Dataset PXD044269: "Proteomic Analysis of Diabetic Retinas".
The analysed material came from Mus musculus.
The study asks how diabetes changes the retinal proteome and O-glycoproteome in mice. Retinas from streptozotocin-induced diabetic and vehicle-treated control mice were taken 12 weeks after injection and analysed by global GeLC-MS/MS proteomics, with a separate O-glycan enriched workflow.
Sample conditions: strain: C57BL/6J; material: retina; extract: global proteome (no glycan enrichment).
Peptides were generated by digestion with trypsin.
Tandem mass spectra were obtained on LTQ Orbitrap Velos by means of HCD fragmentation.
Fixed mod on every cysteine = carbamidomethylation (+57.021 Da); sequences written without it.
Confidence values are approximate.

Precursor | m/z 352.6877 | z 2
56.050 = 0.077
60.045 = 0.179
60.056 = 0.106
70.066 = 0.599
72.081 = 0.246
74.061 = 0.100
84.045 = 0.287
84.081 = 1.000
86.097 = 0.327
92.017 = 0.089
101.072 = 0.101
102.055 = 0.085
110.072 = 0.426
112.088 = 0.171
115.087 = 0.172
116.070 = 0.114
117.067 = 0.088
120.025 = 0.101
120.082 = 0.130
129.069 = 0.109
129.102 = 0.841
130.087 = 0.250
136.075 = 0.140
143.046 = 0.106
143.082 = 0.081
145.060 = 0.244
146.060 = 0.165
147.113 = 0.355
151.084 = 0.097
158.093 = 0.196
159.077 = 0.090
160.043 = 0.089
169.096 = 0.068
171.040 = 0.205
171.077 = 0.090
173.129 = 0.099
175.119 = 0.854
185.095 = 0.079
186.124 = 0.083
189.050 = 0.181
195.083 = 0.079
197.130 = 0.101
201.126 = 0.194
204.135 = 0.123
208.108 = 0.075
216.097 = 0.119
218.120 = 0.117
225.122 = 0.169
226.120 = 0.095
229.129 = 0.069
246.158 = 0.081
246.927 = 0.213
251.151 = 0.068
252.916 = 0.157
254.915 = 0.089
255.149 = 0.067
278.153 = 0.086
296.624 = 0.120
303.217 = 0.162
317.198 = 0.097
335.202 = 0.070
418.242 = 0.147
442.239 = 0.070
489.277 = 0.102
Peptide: SGAATAAR
Estimated probability: 0.99
Mods: none; Formula: C27H49N11O11; Theoretical neutral mass: 703.3613 Da; Explained intensity: 21%; Backbone bonds with an ion: 6 of 7; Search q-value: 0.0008; Protein: Heparin binding growth factor (Hdgf, A0AA74KSY4); Residues: 57-64; Observed mass: 703.361 Da; Order not fixed by the main ion series: S1-G2
Annotated peaks:
56.050 = 0.077 "?"
60.045 = 0.179 "a1"
60.056 = 0.106 "?"
70.066 = 0.599 "?"
72.081 = 0.246 "?"
74.061 = 0.100 "Imm-T"
84.045 = 0.287 "?"
84.081 = 1.000 "?"
86.097 = 0.327 "?"
92.017 = 0.089 "?"
101.072 = 0.101 "?"
102.055 = 0.085 "?"
110.072 = 0.426 "?"
112.088 = 0.171 "Imm-R-NH3"
115.087 = 0.172 "?"
116.070 = 0.114 "?"
117.067 = 0.088 "a2"
120.025 = 0.101 "?"
120.082 = 0.130 "?"
129.069 = 0.109 "?"
129.102 = 0.841 "?"
130.087 = 0.250 "?"
136.075 = 0.140 "?"
143.046 = 0.106 "?"
143.082 = 0.081 "?"
145.060 = 0.244 "b2"
146.060 = 0.165 "?"
147.113 = 0.355 "?"
151.084 = 0.097 "?"
158.093 = 0.196 "y1-NH3"
159.077 = 0.090 "?"
160.043 = 0.089 "?"
169.096 = 0.068 "?"
171.040 = 0.205 "?"
171.077 = 0.090 "?"
173.129 = 0.099 "?"
175.119 = 0.854 "y1"
185.095 = 0.079 "?"
186.124 = 0.083 "?"
189.050 = 0.181 "?"
195.083 = 0.079 "?"
197.130 = 0.101 "?"
201.126 = 0.194 "?"
204.135 = 0.123 "?"
208.108 = 0.075 "?"
216.097 = 0.119 "b3"
218.120 = 0.117 "?"
225.122 = 0.169 "?"
226.120 = 0.095 "?"
229.129 = 0.069 "y2-NH3"
246.158 = 0.081 "y2"
246.927 = 0.213 "?"
251.151 = 0.068 "?"
252.916 = 0.157 "?"
254.915 = 0.089 "?"
255.149 = 0.067 "?"
278.153 = 0.086 "?"
296.624 = 0.120 "?"
303.217 = 0.162 "?"
317.198 = 0.097 "y3"
335.202 = 0.070 "?"
418.242 = 0.147 "y4"
442.239 = 0.070 "?"
489.277 = 0.102 "y5"